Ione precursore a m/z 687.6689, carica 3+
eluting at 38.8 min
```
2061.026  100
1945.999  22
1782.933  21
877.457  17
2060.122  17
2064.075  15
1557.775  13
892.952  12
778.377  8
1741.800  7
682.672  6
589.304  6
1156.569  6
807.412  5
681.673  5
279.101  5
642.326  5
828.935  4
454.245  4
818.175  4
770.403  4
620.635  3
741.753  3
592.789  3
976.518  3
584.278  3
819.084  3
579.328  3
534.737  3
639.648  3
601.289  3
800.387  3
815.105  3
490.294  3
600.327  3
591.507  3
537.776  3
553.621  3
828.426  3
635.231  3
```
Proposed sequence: DYKDGKYSQVVSNALDMK (high)
Matched intensity: 59%
Bonds covered: 6 of 17
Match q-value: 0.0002
Precursor neutral mass: 2059.985 Da
Marked peaks:
```
2061.026  100 (prec)
1945.999  22 (y17)
1782.933  21 (y16)
877.457  17 (y8)
2060.122  17 (?)
2064.075  15 (?)
1557.775  13 (?)
892.952  12 (?)
778.377  8 (y7)
1741.800  7 (?)
682.672  6 (?)
589.304  6 (?)
1156.569  6 (?)
807.412  5 (?)
681.673  5 (prec-H2O^3)
279.101  5 (b2)
642.326  5 (b11^2)
828.935  4 (?)
454.245  4 (?)
818.175  4 (?)
770.403  4 (y14^2)
620.635  3 (?)
741.753  3 (?)
592.789  3 (b10^2)
976.518  3 (y9)
584.278  3 (b10-NH3^2)
819.084  3 (?)
579.328  3 (?)
534.737  3 (b9-NH3^2)
639.648  3 (?)
601.289  3 (?)
800.387  3 (?)
815.105  3 (?)
490.294  3 (?)
600.327  3 (?)
591.507  3 (?)
537.776  3 (?)
553.621  3 (?)
828.426  3 (?)
635.231  3 (?)
```

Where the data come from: Sample species: Arabidopsis thaliana. The sample: material: seedlings; time: 10 days; extract: anti-GFP immunoprecipitation. The peptides result from digestion with trypsin. Which instrument and fragmentation? timsTOF Pro and CID.